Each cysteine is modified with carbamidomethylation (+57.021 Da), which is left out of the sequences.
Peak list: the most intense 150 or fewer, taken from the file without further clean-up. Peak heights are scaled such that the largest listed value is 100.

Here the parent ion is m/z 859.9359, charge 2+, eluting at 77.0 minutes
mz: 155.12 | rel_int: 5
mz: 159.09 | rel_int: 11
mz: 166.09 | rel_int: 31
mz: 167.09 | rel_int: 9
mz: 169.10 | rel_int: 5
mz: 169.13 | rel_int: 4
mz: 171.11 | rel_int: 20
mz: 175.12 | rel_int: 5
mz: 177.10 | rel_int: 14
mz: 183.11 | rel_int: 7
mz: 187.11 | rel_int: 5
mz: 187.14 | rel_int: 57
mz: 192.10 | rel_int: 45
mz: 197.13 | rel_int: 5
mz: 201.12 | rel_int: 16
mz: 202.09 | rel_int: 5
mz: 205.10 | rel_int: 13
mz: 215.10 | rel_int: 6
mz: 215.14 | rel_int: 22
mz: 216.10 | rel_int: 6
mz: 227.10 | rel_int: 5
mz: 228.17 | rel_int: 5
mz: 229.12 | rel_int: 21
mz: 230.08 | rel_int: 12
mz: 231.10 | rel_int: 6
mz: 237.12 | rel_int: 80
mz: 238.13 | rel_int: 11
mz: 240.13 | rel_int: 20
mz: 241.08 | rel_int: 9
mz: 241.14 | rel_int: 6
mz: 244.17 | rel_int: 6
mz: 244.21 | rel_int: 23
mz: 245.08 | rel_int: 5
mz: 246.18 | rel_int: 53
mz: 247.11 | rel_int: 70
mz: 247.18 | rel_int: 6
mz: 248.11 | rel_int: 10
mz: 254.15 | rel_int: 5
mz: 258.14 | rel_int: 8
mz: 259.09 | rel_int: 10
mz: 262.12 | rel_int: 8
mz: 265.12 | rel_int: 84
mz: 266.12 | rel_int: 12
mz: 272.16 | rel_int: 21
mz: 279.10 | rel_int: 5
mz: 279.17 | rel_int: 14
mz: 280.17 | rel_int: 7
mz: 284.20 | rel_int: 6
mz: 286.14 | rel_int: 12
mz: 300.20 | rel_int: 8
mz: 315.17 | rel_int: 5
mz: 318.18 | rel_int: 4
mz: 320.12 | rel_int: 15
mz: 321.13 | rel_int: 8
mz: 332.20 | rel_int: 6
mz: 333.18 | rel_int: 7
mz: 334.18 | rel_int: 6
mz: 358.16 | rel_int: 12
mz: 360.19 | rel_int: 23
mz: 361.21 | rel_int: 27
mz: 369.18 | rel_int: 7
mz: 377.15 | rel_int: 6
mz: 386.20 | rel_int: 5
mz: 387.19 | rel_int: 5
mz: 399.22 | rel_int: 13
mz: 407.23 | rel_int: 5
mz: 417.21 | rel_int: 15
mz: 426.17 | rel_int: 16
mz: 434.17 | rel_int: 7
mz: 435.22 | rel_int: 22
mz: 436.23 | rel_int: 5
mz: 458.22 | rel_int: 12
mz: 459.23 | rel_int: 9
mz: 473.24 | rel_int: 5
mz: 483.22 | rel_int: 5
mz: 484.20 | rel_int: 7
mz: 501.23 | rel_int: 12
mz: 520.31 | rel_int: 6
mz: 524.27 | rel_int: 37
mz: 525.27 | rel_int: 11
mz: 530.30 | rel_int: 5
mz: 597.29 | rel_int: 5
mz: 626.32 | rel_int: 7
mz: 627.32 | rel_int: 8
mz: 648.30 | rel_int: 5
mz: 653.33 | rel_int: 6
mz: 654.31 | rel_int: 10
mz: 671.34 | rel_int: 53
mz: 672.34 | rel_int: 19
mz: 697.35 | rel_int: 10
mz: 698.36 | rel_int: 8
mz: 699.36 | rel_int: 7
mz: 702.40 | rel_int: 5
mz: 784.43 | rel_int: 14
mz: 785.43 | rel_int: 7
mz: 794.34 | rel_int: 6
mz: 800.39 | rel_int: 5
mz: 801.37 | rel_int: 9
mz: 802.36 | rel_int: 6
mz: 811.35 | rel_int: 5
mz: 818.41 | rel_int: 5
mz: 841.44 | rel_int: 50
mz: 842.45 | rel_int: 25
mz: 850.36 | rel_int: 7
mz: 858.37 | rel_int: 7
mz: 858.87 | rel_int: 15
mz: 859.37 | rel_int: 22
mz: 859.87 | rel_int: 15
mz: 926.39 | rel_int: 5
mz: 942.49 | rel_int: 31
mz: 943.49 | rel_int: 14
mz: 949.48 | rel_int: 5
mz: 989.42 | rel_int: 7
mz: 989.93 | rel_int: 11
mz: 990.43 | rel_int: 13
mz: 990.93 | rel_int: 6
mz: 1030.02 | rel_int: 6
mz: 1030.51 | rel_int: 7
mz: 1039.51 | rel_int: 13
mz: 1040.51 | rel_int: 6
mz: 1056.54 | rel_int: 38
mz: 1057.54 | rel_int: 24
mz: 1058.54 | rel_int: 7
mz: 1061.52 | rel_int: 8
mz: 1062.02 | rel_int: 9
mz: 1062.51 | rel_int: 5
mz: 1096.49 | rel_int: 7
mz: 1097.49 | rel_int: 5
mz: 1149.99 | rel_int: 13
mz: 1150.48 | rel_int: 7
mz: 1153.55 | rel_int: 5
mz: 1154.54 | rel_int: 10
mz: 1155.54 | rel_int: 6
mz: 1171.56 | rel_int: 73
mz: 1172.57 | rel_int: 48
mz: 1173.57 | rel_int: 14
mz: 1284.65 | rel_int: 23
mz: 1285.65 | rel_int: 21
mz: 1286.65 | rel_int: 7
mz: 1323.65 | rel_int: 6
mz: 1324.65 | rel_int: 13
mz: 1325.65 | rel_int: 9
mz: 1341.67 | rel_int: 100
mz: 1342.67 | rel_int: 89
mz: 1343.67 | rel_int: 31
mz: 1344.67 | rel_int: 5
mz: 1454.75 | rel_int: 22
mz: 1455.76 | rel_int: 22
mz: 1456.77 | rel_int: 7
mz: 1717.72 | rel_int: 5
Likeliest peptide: YTIGLDNTGLFYDVK
Confidence in the match: 0.99
Calculated mass: 1717.8563 Da
Explained intensity: 68%
Bond coverage: 12 of 14
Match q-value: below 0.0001
Source protein: Purine nucleoside phosphorylase, putative (EHI_048740, C4M2Y7)
Residues: 139-153
Species: Entamoeba histolytica
Fragment annotation:
* 1341.67 = y12
* 1342.67 = y12 13C
* 265.12 = b2
* 237.12 = a2
* 1171.56 = y10
* 247.11 = b2-H2O
* 187.14 = int. TI-CO
* 671.34 = y5
* 246.18 = y2
* 841.44 = y7
* 1172.57 = y10 13C
* 1056.54 = y9
* 524.27 = y4
* 942.49 = y8
* 1343.67 = y12 13C2
* 361.21 = y3
* 842.45 = y7 13C
* 1057.54 = y9 13C
* 1284.65 = y11
* 360.19 = b3-H2O
* 215.14 = int. TI
* 435.22 = b4
* 1454.75 = y13
* 1455.76 = y13 13C
* 229.12 = int. LD
* 272.16 = int. TIG
* 1285.65 = y11 13C
* 171.11 = int. IG
* 672.34 = y5 13C
* 201.12 = int. LD-CO
* 426.17 = int. FYD
* 417.21 = b4-H2O
* 1173.57 = y10 13C2
* 784.43 = y6
* 943.49 = y8 13C
* 1324.65 = y12-NH3
* 399.22 = int. IGLD
* 1039.51 = y9-NH3
* 266.12 = b2 13C
* 286.14 = int. GLD
* 525.27 = y4 13C
* 238.13 = a2 13C
* 1154.54 = y10-NH3
* 654.31 = y5-NH3
* 248.11 = b2-H2O 13C
* 1325.65 = y12-NH3 13C
* 1058.54 = y9 13C2
* 1286.65 = y11 13C2
* 785.43 = y6 13C
* 1456.77 = y13 13C2
* 216.10 = int. NT
* 653.33 = y5-H2O
* 284.20 = int. IGL
* 1040.51 = y9-NH3 13C
* 1155.54 = y10-NH3 13C
* 247.18 = y2 13C
* 1323.65 = y12-H2O
* 215.10 = int. DV
* 407.23 = a4
* 228.17 = y2-H2O
* 1344.67 = y12 13C3
* 254.15 = int. TIG-H2O
* 1153.55 = y10-H2O
* 197.13 = int. TI-H2O
* 279.10 = int. YD
* 436.23 = b4 13C
* 530.30 = b5-H2O
* 187.11 = int. DV-CO
* 386.20 = int. NTGL
* 318.18 = int. GLF

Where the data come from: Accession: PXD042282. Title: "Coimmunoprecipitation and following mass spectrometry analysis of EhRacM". Sample origin: Entamoeba histolytica HM-1:IMSS. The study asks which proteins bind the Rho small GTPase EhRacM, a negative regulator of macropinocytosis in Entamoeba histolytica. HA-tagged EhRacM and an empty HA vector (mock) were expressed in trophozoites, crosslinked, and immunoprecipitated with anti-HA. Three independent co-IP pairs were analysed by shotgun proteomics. Conditions of this sample: strain: HM-1:IMSS; material: trophozoites; genotype: empty vector (pEhEx-HA mock); treatment: DSP crosslinking; medium: BIS medium; extract: anti-HA co-immunoprecipitation eluate. Enzymatic digestion was performed using trypsin. Run on Orbitrap Fusion Lumos.